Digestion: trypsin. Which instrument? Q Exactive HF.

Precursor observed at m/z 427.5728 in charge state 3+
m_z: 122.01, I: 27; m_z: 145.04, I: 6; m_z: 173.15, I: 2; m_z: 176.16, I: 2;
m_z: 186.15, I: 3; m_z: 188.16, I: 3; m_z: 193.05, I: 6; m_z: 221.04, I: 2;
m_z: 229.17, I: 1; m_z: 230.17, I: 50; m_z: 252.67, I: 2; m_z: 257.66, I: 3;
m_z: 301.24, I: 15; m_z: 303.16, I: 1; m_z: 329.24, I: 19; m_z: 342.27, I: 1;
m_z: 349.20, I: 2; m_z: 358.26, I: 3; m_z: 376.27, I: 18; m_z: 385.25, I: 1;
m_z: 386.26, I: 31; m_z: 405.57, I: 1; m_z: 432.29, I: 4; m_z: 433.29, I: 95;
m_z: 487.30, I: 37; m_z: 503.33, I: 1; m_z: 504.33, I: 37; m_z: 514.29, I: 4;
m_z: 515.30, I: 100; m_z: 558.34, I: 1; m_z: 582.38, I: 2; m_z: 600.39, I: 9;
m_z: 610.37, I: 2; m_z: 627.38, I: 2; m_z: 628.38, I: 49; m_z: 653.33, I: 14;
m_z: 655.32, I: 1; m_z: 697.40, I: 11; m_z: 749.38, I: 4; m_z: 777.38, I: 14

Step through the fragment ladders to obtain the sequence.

At charge 3+, a precursor m/z of 427.5728 gives a neutral mass of 1279.697 Da.

y-ion series, C-terminus onward, starting at 19.018 (water plus a proton):
y1 376.27: +357.25 = K(+229.16)
y2 433.29: +57.02 = G
y3 504.33: +71.04 = A
y4 653.33: +149.00 = C(+45.99)
Intact peptide (MH+) less the final y ion: 627.37 = residues not identified by this step

b series, reading in from the N-terminus, initial value a proton (1.007):
b1 329.24: +328.23 = V with the terminal +229.16
b2 386.26: +57.02 = G
b3 515.30: +129.04 = E
b4 628.38: +113.08 = L/I
b5 777.38: +149.00 = C(+45.99)
MH+ minus water minus the last b ion: 485.31 = possibly K(+229.16) + Q (order not shown)

[TMT6plex]-VGELC[Methylthio]AGK[TMT6plex] matches; calculated mass 1279.703 Da. The mass differences alone cannot distinguish L from I.

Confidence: 99%
Fragment ions: b3 = 515.30, y2 = 433.29, tag ion = 230.17, b4 = 628.38, a3 = 487.30, y3 = 504.33, b2 = 386.26, b1 = 329.24, y1 = 376.27, a1 = 301.24, y4 = 653.33, b5 = 777.38, a4 = 600.39, int. C[Methylthio]A-CO = 193.05, y5-NH3 = 749.38, a2 = 358.26, int. C[Methylthio]A = 221.04, b4-H2O = 610.37, y3++ = 252.67